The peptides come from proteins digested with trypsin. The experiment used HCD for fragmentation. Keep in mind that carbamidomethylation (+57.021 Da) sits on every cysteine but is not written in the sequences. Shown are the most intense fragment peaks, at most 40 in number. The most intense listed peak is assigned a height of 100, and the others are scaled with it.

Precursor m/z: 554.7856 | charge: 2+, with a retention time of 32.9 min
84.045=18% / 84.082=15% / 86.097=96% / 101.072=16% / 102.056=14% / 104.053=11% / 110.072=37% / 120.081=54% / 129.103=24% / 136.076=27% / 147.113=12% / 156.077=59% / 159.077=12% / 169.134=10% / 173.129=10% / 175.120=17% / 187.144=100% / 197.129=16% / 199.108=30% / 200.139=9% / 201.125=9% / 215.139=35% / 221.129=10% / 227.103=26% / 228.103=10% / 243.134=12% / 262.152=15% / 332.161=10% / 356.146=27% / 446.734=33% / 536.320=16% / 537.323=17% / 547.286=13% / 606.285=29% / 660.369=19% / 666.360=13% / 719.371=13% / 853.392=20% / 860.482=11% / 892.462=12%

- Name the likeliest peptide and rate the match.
  1) EIFIGATDSR, probability 0.95

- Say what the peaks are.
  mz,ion
84.045,imm(E-H2O)
86.097,imm(L/I)
102.056,a1
120.081,imm(F)
175.120,y1
215.139,a2
243.134,b2
262.152,y2
606.285,y6
719.371,y7